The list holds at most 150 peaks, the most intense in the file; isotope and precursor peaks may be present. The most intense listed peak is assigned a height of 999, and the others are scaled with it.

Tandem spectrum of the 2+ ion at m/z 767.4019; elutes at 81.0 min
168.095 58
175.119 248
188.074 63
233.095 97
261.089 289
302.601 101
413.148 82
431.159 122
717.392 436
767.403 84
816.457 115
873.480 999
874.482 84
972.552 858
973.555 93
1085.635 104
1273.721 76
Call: METSIVGVGVGITDR (firm, 99%)
Modified residues: none; Monoisotopic mass: 1532.7868 Da; Mass error: +1.6 ppm; Cleavages seen: 7 of 14; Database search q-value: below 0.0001
What each peak is:
m/z 175.119: y1 +R
m/z 717.392: y7
m/z 816.457: y8 +V
m/z 873.480: y9 +G
m/z 972.552: y10 +V
m/z 1085.635: y11 +I
m/z 1273.721: y13 +TS
m/z 261.089: b2 +ME
m/z 431.159: b4-H2O
m/z 233.095: a2
m/z 767.403: precursor²⁺
m/z 874.482: y9 M+1
m/z 973.555: y10 M+1

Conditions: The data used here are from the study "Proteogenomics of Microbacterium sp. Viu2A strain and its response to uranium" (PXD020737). Species: Microbacterium sp. Conditions of this sample: strain: Viu2A. Digestion enzyme: trypsin. Spectra were acquired on Q Exactive HF.